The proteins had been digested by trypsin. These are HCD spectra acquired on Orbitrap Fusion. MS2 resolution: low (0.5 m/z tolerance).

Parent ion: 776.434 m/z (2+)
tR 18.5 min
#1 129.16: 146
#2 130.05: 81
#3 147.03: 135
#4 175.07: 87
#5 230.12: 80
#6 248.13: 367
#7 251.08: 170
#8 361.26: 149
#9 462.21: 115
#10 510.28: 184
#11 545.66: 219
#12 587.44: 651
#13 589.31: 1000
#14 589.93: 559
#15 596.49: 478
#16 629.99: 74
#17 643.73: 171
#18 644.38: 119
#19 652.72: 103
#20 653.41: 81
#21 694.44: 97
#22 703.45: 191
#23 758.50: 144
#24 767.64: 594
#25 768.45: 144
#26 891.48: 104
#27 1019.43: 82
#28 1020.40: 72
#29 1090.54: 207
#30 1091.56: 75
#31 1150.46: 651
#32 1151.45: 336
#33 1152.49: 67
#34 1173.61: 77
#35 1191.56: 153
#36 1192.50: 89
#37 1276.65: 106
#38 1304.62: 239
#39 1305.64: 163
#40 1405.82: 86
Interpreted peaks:
- 147.03: y1 +K
- 248.13: y2 +T
- 361.26: y3 +L
- 462.21: y4 +T
- 251.08: b2 +LH
- 891.48: b7
- 1019.43: b8 +Q
- 510.28: b8²⁺
- 1090.54: b9 +A
- 545.66: b9²⁺
- 1191.56: b10 +T
- 596.49: b10²⁺
- 1304.62: b11 +L
- 652.72: b11²⁺
- 1405.82: b12 +T
- 703.45: b12²⁺
- 230.12: y2-H2O
- 1173.61: b10-H2O
- 587.44: b10-H2O²⁺
- 1276.65: a11
- 767.64: prec-H2O²⁺
- 1091.56: b9 M+1
- 1192.50: b10 M+1
- 1305.64: b11 M+1
Best candidate: LHLRQNEQATLTK
ID confidence: 99%
Monoisotopic mass: 1550.8529 Da | Matched intensity: 56% | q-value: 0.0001 | Precursor neutral mass: 1550.853 Da | Stretches of unproven order: L1-H2, L3-E7